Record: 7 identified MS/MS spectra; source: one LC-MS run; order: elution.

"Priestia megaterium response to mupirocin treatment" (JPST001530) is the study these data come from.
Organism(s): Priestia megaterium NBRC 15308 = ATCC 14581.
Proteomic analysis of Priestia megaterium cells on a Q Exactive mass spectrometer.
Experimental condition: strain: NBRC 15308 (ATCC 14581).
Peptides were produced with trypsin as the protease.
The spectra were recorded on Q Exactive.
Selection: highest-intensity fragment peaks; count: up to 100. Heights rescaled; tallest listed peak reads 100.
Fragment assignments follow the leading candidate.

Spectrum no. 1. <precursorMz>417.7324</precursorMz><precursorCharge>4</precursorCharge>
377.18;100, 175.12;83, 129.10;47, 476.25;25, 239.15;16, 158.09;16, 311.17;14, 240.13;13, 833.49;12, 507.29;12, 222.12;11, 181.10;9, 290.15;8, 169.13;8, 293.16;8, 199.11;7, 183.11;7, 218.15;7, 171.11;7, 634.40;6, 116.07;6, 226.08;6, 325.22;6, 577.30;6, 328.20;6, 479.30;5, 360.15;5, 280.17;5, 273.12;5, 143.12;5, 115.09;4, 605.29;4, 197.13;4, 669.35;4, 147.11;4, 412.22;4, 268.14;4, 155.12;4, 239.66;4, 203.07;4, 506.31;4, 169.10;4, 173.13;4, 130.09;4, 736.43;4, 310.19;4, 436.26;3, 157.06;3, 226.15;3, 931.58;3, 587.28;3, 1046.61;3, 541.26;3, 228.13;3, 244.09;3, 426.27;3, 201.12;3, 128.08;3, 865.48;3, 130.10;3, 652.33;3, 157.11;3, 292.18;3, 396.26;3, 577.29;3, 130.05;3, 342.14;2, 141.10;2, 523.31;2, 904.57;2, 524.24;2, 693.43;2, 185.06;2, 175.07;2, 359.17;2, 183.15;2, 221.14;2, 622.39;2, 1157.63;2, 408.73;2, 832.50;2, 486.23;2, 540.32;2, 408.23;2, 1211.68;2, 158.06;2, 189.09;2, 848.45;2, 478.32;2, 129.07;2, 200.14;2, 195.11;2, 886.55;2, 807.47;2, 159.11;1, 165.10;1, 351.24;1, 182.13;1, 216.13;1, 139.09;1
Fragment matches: 141.10 [internal AP-CO], 157.11 [y1-H2O], 158.09 [y1-NH3], 169.10 [internal AP], 169.13 [internal PV-CO], 171.11 [internal PT-CO], 173.13 [internal TV-CO], 175.07 [internal SD-CO], 175.12 [y1], 181.10 [internal PT-H2O], 183.11 [internal TV-H2O], 185.06 [internal SD-H2O], 189.09 [y3^2+], 197.13 [internal PV], 199.11 [internal PT], 200.14 [internal KA], 201.12 [internal TV], 203.07 [internal SD], 226.08 [internal NE-H2O], 226.15 [internal KP], 239.15 [b2-H2O], 240.13 [b2-NH3], 244.09 [internal NE], 273.12 [y2-NH3], 290.15 [y2], 310.19 [b3-H2O], 311.17 [b3-NH3], 325.22 [internal PVK], 328.20 [b3], 359.17 [y3-H2O], 360.15 [y3-NH3], 377.18 [y3], 396.26 [internal KAPV], 408.23 [b4-NH3], 412.22 [internal PTVN], 426.27 [internal VKPT], 476.25 [y4], 506.31 [b5-H2O], 507.29 [b5-NH3], 523.31 [b10-H2O^2+], 587.28 [y5-H2O], 605.29 [y5], 622.39 [internal PVKPTV], 634.40 [b6-H2O], 832.50 [b8-H2O], 833.49 [b8-NH3], 931.58 [b9-H2O]
First choice: QKAPVKPTVNEVSDR
Est. probability: 90%
Formula: C71H122N22O24
Error: +0.2 ppm
Backbone bonds with an ion: 6 of 14
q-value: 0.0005
Source protein: Amidase enhancer domain protein (lytB, A0A0B6AHN6)
Precursor neutral mass: 1666.900 Da

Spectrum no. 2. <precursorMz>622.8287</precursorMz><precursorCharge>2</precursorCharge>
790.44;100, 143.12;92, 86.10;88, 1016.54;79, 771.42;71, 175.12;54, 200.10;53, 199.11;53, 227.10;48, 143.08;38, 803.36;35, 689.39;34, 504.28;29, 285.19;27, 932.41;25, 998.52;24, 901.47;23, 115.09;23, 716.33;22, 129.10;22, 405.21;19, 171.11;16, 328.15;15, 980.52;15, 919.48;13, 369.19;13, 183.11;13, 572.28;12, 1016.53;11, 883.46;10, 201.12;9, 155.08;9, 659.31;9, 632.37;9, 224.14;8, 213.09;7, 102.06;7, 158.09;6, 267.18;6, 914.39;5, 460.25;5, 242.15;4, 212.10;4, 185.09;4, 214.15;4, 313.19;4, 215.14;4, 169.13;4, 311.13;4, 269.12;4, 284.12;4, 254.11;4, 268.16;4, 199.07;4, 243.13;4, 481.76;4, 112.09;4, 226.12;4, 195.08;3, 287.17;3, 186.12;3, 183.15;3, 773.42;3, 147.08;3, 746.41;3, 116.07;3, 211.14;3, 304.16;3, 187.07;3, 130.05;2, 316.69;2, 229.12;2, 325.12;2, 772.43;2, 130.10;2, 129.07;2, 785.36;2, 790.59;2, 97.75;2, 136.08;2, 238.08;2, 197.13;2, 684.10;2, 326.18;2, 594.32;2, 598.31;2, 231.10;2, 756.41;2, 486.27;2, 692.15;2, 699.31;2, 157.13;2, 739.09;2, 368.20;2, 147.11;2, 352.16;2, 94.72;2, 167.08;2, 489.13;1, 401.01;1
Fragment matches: 86.10 [immonium L/I], 102.06 [immonium E], 112.09 [immonium R-NH3], 158.09 [y1-NH3], 175.12 [y1], 201.12 [a2], 229.12 [b2], 285.19 [internal GKV], 287.17 [internal TGK], 304.16 [y2], 316.69 [y5^2+], 328.15 [internal PET], 405.21 [y3], 460.25 [y8^2+], 486.27 [y4-H2O], 504.28 [y4], 632.37 [y5], 689.39 [y6], 772.43 [y7-H2O], 773.42 [y7-NH3], 790.44 [y7], 901.47 [y8-H2O], 919.48 [y8], 998.52 [y9-H2O], 1016.54 [y9]
First choice: IDPETGKVTER
Est. probability: 99%
Formula: C52H89N15O20
Error: +1.6 ppm
Backbone bonds with an ion: 9 of 10
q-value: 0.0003
Source protein: DNA-directed RNA polymerase subunit beta (rpoB, A0A0B6AKT8)
Precursor neutral mass: 1243.643 Da

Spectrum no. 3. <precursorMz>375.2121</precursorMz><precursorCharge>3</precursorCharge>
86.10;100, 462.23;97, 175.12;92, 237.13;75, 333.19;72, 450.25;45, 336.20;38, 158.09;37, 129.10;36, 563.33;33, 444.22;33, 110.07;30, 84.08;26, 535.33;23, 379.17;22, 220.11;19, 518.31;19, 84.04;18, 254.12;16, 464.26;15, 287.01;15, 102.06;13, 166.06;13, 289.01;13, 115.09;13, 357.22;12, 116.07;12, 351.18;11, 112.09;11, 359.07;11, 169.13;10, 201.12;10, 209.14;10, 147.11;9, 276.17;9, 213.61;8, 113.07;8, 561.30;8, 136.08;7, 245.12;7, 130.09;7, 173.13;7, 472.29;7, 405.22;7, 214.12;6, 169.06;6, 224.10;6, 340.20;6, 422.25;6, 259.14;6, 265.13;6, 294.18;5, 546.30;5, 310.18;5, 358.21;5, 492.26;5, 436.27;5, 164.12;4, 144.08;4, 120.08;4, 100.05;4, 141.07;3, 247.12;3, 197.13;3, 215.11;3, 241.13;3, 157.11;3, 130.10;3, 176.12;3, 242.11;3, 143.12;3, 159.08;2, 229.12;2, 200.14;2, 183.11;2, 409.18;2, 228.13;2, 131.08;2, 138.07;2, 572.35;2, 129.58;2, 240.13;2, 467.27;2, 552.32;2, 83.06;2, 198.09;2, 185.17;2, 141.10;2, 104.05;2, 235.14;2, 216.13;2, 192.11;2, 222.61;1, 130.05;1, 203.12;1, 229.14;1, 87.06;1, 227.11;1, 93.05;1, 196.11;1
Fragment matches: 84.04 [immonium E-H2O], 86.10 [immonium L/I], 87.06 [immonium N], 102.06 [immonium E], 110.07 [immonium H], 112.09 [immonium R-NH3], 129.58 [y2-H2O^2+], 131.08 [internal GT-CO], 141.07 [internal GT-H2O], 157.11 [y1-H2O], 158.09 [y1-NH3], 159.08 [internal GT], 175.12 [y1], 176.12 [y1 13C], 200.14 [internal NI-CO], 201.12 [internal VE-CO], 209.14 [a2], 214.12 [internal VN], 222.61 [y4-H2O^2+], 228.13 [internal NI], 229.12 [internal VE], 237.13 [b2], 259.14 [y2-NH3], 276.17 [y2], 333.19 [y3], 336.20 [b3], 351.18 [internal HVN], 422.25 [a4], 444.22 [y4-H2O], 450.25 [b4], 462.23 [y4], 464.26 [internal HVNI], 535.33 [a5], 546.30 [b5-NH3], 561.30 [y5], 563.33 [b5]
First choice: VHVNIVEGTR
Est. probability: 99%
Formula: C48H82N16O15
Error: -0.1 ppm
Backbone bonds with an ion: 8 of 9
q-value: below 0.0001
Source protein: Large ribosomal subunit protein bL19 (rplS, A0A0B6AZ71)
Precursor neutral mass: 1122.614 Da

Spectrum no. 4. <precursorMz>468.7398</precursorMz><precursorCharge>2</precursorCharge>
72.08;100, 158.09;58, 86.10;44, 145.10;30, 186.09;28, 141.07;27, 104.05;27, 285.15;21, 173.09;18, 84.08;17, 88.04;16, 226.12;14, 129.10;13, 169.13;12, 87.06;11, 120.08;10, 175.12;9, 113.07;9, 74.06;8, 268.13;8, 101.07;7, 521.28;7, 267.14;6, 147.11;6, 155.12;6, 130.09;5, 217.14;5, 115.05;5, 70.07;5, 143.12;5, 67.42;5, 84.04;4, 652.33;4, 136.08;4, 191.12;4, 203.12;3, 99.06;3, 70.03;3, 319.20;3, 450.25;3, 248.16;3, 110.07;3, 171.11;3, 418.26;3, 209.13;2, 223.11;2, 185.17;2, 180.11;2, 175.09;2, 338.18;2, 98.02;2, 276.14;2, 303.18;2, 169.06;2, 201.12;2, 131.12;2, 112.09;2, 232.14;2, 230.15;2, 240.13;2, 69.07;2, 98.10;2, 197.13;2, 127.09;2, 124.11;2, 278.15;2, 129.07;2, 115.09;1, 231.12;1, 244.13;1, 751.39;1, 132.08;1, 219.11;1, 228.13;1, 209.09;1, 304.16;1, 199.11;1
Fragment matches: 72.08 [immonium V], 84.04 [immonium Q-NH3], 87.06 [a1], 101.07 [immonium Q], 104.05 [immonium M], 112.09 [immonium R-NH3], 120.08 [immonium F], 143.12 [internal AV-CO], 158.09 [a2], 169.06 [b2-NH3], 171.11 [internal AV], 175.12 [y1], 186.09 [b2], 191.12 [internal AF-CO], 203.12 [internal VM-CO], 219.11 [internal AF], 231.12 [internal VM], 267.14 [b3-H2O], 268.13 [b3-NH3], 285.15 [b3], 303.18 [y2], 450.25 [y3], 521.28 [y4], 652.33 [y5], 751.39 [y6]
First choice: NAVMAFQR
Est. probability: 99%
Formula: C40H65N13O11S
Error: +0.3 ppm
Backbone bonds with an ion: 6 of 7
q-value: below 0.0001
Source protein: Putative peptidoglycan binding domain protein (BG04_5540, A0A0B6AWX1)
Precursor neutral mass: 935.465 Da

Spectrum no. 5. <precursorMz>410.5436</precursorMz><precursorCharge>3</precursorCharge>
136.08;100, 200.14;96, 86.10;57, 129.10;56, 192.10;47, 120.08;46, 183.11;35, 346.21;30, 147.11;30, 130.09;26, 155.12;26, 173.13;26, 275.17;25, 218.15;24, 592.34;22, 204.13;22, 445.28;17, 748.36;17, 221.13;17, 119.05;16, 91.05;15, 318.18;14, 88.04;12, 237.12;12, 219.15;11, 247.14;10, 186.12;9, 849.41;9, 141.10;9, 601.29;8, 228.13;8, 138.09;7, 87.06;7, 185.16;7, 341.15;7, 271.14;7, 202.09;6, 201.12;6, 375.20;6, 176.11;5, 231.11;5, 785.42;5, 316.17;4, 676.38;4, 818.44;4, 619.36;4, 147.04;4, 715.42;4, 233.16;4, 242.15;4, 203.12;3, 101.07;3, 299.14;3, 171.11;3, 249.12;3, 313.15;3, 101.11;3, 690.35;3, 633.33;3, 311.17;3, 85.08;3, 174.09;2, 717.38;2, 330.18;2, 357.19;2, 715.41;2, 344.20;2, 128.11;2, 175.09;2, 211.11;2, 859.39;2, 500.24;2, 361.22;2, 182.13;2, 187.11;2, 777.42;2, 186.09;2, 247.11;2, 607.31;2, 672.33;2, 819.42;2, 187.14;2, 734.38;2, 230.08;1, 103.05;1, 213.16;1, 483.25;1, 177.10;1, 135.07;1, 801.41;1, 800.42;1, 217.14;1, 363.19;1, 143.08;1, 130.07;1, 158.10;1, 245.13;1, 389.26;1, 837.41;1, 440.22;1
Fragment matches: 86.10 [immonium L/I], 88.04 [immonium D], 101.11 [immonium K], 120.08 [immonium F], 129.10 [y1-H2O], 130.09 [y1-NH3], 136.08 [immonium Y], 147.11 [y1], 200.14 [y2-H2O], 201.12 [y2-NH3], 218.15 [y2], 237.12 [a2], 247.11 [b2-H2O], 440.22 [b7-H2O^2+], 483.25 [y8^2+], 500.24 [internal IRDD], 717.38 [y6], 800.42 [y7-H2O], 801.41 [y7-NH3], 818.44 [y7]
First choice: YTFTIRDDAK
Est. probability: 98%
Formula: C55H84N14O18
Error: +0.1 ppm
Backbone bonds with an ion: 5 of 9
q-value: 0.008
Source protein: Oligopeptide-binding protein oppA (oppA, A0A0B6AJB9)
Precursor neutral mass: 1228.609 Da
Another precursor seems to contribute: NLFVAAGK/2 at m/z 410.24, with 204.13 [y2], 228.13 [b2], 275.17 [y3], 346.21 [y4], 375.20 [b3], 445.28 [y5], 592.34 [y6]

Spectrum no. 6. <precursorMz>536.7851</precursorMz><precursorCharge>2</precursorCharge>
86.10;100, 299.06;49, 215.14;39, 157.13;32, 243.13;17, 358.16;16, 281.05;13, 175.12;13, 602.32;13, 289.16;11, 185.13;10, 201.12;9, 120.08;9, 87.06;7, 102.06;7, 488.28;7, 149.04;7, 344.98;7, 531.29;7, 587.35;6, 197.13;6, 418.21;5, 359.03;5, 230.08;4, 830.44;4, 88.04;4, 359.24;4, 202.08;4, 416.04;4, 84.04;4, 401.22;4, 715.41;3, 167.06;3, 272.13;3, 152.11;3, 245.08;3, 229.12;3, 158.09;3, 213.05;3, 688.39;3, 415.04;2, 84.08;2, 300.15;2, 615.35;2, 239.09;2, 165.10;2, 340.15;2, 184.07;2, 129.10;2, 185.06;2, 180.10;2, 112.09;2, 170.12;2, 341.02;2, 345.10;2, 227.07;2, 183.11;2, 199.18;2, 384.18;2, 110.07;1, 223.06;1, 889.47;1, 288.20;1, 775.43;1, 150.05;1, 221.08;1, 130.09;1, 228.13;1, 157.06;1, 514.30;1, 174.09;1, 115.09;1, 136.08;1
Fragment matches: 84.04 [immonium E-H2O], 86.10 [immonium L/I], 87.06 [immonium N], 88.04 [immonium D], 102.06 [immonium E], 112.09 [immonium R-NH3], 158.09 [y1-NH3], 175.12 [y1], 201.12 [internal DI-CO], 215.14 [a2], 227.07 [internal ED-H2O], 229.12 [internal DI], 243.13 [b2], 245.08 [internal ED], 272.13 [y2-NH3], 289.16 [y2], 300.15 [internal DIA], 340.15 [b3-H2O], 358.16 [b3], 418.21 [y3], 531.29 [y4], 602.32 [y5], 715.41 [y6], 830.44 [y7]
First choice: LEDIAIENR
Est. probability: 99%
Formula: C45H77N13O17
Error: -0.4 ppm
Backbone bonds with an ion: 7 of 8
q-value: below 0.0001
Source protein: Putative tRNA binding domain protein (BG04_1817, A0A0B6ATY1)
Precursor neutral mass: 1071.556 Da
Another precursor seems to contribute: ALNSTVEALR/2 at m/z 537.30, with 185.13 [b2], 288.20 [y2], 359.24 [y3], 488.28 [y4], 587.35 [y5], 688.39 [y6], 775.43 [y7], 889.47 [y8]

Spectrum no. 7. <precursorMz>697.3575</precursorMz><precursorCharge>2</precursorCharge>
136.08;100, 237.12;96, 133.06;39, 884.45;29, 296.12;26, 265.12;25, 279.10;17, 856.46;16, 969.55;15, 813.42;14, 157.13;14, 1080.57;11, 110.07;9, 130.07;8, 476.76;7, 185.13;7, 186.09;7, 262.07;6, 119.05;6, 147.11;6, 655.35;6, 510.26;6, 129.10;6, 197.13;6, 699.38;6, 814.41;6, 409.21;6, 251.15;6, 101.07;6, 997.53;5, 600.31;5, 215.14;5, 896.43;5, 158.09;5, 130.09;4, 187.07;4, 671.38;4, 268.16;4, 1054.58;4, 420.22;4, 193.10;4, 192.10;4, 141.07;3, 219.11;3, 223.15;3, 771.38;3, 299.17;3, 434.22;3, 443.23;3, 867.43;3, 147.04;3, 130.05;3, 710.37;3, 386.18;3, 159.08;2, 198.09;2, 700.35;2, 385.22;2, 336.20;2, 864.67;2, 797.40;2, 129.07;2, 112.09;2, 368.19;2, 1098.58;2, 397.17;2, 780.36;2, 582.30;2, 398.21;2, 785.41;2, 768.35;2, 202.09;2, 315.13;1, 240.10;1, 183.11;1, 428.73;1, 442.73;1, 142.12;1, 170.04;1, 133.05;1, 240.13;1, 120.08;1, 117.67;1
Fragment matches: 112.09 [immonium R-NH3], 133.06 [y1], 136.08 [immonium Y], 157.13 [internal AI-CO], 158.09 [internal NA-CO], 185.13 [internal AI], 186.09 [internal NA], 197.13 [internal IT-H2O], 215.14 [internal IT], 237.12 [internal TY-CO], 265.12 [internal TY], 279.10 [y2-NH3], 296.12 [y2], 299.17 [internal NAI], 368.19 [b3-NH3], 385.22 [b3], 397.17 [y3], 398.21 [b7-H2O^2+], 434.22 [b8-NH3^2+], 442.73 [b8^2+], 510.26 [y4], 582.30 [b5-H2O], 600.31 [b5], 671.38 [a6], 699.38 [b6], 813.42 [b7], 856.46 [a8], 867.43 [b8-NH3], 884.45 [b8], 969.55 [a9], 997.53 [b9], 1080.57 [b10-H2O], 1098.58 [b10]
First choice: LDRNTVNAITYN
Est. probability: 99%
Formula: C59H96N18O21
Error: +0.5 ppm
Backbone bonds with an ion: 8 of 11
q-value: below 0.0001
Source protein: Putative aminopeptidase ysdC (BG04_1737, A0A0B6ANR8)
Precursor neutral mass: 1392.700 Da